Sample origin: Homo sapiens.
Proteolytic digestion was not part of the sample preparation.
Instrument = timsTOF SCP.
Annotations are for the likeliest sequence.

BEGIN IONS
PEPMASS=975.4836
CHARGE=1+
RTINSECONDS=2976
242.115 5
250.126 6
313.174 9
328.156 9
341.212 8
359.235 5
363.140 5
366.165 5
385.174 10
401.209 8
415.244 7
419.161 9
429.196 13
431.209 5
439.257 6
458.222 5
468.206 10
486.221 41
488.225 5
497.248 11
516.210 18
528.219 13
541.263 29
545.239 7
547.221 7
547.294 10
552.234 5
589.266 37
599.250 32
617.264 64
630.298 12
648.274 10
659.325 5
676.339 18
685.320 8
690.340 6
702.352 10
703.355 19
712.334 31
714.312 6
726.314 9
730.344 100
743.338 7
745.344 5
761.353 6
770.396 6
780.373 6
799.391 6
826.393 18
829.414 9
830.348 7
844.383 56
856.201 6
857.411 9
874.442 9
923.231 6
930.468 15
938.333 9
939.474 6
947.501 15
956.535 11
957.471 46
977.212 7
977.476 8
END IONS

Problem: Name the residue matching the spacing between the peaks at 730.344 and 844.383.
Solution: The interval measures 114.039 and matches asparagine (N), residue mass 114.043.

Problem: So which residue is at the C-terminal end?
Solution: Leucine or isoleucine [L/I].

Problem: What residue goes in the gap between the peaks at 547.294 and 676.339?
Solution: Difference 129.045, in line with glutamate (E) (residue mass 129.043).

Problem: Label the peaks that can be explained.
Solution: 328.156 internal-PTE; 359.235 y3; 385.174 internal-PTEG; 401.209 a4; 419.161 internal-TEGM; 429.196 b4; 458.222 a5; 468.206 b5-18; 486.221 b5; 516.210 internal-PTEGM; 547.294 y5; 589.266 a6; 599.250 b6-18; 617.264 b6; 659.325 y6-17; 676.339 y6; 702.352 a7; 712.334 b7-18; 730.344 b7; 826.393 b8-18; 844.383 b8; 857.411 y8-17; 874.442 y8; 957.471 p-18

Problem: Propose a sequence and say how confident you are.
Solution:
1. TPTEGMINL	99%

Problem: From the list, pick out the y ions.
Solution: y3, y5, y6 and y8.

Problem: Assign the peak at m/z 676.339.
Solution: For m/z 676.339, the assignment is y6: the last 6 residues (EGMINL), charge 1+.

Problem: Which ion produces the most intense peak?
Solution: Peak at m/z 730.344, assigned b7: the first 7 residues (TPTEGMI), charge 1+.

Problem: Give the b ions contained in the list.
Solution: b4, b5, b6, b7 and b8.